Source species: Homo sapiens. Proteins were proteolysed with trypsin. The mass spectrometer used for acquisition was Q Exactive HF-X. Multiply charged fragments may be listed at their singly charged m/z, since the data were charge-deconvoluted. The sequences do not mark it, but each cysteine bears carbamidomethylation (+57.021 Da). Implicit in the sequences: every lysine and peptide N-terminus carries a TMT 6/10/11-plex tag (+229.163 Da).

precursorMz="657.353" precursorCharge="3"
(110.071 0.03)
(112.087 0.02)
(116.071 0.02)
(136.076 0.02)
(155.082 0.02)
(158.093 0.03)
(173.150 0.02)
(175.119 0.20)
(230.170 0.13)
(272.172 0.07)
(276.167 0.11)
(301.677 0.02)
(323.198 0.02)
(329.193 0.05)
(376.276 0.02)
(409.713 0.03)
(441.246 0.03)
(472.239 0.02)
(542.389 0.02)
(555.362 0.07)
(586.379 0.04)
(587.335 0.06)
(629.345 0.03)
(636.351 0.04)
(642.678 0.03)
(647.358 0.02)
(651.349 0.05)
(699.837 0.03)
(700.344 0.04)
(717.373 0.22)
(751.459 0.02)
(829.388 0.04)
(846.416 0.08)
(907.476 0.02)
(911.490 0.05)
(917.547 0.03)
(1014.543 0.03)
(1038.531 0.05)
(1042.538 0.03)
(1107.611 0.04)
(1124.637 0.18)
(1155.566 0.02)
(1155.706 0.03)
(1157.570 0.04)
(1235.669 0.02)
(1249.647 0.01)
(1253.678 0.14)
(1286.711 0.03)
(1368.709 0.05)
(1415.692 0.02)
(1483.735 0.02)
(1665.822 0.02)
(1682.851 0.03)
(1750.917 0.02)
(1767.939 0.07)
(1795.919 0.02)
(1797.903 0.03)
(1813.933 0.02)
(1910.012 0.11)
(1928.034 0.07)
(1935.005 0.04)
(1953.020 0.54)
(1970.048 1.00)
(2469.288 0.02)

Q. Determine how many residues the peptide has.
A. Residues: 15.

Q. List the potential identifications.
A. {"TRDDEPVCGRPLGIR": "99%"}

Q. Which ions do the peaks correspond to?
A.
- 112.09: imm. R-NH3
- 158.09: y1-NH3
- 175.12: y1
- 230.17: tag ion
- 301.68: b3++
- 472.24: b6++
- 555.36: y5
- 651.35: precursor-H2O+++
- 699.84: b10-NH3++
- 700.34: b4-NH3
- 717.37: b4
- 751.46: y7-NH3
- 829.39: b5-NH3
- 846.42: b5
- 911.49: y8-NH3
- 1014.54: a7
- 1042.54: b7
- 1107.61: y10-NH3
- 1124.64: y10
- 1235.67: y11-H2O
- 1253.68: y11
- 1368.71: y12
- 1415.69: b10
- 1483.74: y13
- 1665.82: b13-NH3
- 1682.85: b13
- 1767.94: a14
- 1795.92: b14
- 1970.05: precursor

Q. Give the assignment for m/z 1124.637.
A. The annotation at m/z 1124.637 is y10, which stands for the last 10 residues (PVCGRPLGIR), charge 1+.

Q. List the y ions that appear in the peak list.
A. y1, y5, y10, y11, y12 and y13.

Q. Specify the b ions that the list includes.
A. b3, b4, b5, b6, b7, b10, b13 and b14.

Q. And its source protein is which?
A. Adipocyte plasma membrane-associated protein (APMAP, Q9HDC9), residues 142 to 156.